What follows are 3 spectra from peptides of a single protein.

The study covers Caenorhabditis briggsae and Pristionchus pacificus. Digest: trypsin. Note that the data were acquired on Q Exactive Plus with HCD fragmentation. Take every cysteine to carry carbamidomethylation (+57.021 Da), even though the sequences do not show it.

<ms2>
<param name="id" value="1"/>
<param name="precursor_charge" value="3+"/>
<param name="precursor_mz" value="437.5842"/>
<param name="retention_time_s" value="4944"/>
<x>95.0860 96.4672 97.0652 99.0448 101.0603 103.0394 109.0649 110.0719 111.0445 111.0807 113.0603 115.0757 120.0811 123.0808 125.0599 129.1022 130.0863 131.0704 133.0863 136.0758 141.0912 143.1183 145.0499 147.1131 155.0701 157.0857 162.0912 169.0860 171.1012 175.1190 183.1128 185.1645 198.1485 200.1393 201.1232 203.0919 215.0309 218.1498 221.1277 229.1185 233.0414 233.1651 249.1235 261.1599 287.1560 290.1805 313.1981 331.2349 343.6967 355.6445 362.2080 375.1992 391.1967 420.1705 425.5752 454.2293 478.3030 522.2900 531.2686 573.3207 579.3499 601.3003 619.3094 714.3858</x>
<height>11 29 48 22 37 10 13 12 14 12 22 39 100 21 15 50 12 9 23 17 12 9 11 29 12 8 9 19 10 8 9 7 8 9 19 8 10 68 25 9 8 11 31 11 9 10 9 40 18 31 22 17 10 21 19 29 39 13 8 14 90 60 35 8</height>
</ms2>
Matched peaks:
147.1131,y_1
218.1498,y_2
331.2349,y_3
478.3030,y_4
579.3499,y_5
290.1805,y_5 2+
229.1185,b_2
619.3094,b_5
129.1022,y_1-H2O
130.0863,y_1-NH3
200.1393,y_2-H2O
454.2293,b_4-H2O
601.3003,b_5-H2O
714.3858,b_6-H2O
201.1232,a_2
362.2080,internal FIT
391.1967,internal KDF
120.0811,imm(F)
Best match: EVKDFITFIAK
Estimated probability: 99%

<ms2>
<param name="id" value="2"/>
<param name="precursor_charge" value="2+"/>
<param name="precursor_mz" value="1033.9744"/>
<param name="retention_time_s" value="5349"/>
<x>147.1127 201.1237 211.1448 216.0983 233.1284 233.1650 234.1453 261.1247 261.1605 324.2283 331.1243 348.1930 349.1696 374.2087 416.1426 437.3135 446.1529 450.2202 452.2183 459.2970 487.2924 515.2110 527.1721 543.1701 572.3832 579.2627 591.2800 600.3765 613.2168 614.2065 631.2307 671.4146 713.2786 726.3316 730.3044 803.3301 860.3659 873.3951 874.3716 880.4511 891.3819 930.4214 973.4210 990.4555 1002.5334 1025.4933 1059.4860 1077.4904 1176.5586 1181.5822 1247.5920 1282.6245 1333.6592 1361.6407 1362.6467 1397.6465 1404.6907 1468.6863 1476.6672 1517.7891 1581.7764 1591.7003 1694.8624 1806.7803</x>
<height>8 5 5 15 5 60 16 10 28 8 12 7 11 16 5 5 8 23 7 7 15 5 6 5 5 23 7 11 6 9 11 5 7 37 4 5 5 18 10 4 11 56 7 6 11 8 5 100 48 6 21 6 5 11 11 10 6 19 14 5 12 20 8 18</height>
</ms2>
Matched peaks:
147.1127,y_1
234.1453,y_2
349.1696,y_3
450.2202,y_4
579.2627,y_5
726.3316,y_6
873.3951,y_7
930.4214,y_8
1077.4904,y_9
1176.5586,y_10
1247.5920,y_11
1361.6407,y_12
1476.6672,y_13
1591.7003,y_14
1806.7803,y_16
261.1605,b_2
348.1930,b_3
591.2800,b_5
891.3819,b_8
990.4555,b_9
1059.4860,y_9-H2O
973.4210,b_9-NH3
233.1650,a_2
201.1237,internal IS
216.0983,internal SQ
331.1243,internal SQD
416.1426,internal DDNA
446.1529,internal SQDD
1362.6467,y_12 iso1
Best match: FISQDDNAVFGFFETDSK
Estimated probability: 99%
Probable second peptide in the scan: YPIIIADTSDVESLVSM[+15.9949]AK [z=2] - b_2 261.1247, b_3 374.2087, y_4 452.2183, b_4 487.2924, b_5 600.3765, b_6 671.4146, y_8 880.4511, y_12 1282.6245, y_13 1397.6465, b_13 1404.6907, y_14 1468.6863, y_15 1581.7764, y_16 1694.8624

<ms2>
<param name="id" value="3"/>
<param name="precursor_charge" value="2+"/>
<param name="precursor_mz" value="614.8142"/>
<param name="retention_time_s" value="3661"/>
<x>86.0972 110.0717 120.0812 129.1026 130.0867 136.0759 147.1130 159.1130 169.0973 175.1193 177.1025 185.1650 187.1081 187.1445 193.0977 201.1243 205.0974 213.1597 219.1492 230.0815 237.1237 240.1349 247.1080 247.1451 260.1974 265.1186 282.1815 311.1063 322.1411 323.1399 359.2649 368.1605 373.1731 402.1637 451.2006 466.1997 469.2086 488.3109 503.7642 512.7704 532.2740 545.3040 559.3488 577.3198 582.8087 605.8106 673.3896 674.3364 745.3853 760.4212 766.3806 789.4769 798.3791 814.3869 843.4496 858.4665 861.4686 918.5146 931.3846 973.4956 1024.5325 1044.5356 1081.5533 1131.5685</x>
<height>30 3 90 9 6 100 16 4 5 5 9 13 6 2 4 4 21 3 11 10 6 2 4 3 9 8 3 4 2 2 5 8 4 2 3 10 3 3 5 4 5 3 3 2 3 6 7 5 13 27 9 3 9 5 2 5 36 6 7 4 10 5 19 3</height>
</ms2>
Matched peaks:
147.1130,y_1
260.1974,y_2
359.2649,y_3
488.3109,y_4
559.3488,y_5
673.3896,y_6
760.4212,y_7
861.4686,y_8
1024.5325,y_9
512.7704,y_9 2+
1081.5533,y_10
205.0974,b_2
368.1605,b_3
469.2086,b_4
129.1026,y_1-H2O
130.0867,y_1-NH3
503.7642,y_9-H2O 2+
532.2740,y_10-H2O 2+
451.2006,b_4-H2O
177.1025,a_2
605.8106,p-H2O 2+
185.1650,internal VL-CO
213.1597,internal VL
237.1237,internal YT-CO
247.1080,internal YT-H2O
265.1186,internal YT
322.1411,internal GYT
402.1637,internal SNAE
86.0972,imm(L/I)
120.0812,imm(F)
136.0759,imm(Y)
Best match: FGYTSNAEVLK
Estimated probability: 99%

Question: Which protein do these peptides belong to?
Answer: Protein disulfide-isomerase (WBGene00099214, A0A454XVR7, Pristionchus pacificus).

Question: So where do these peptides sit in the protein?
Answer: FISQDDNAVFGFFETDSK (142-159), FGYTSNAEVLK (177-187), EVKDFITFIAK (456-466).

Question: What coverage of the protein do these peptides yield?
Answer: Coverage by residue: 40 of 488 (8%).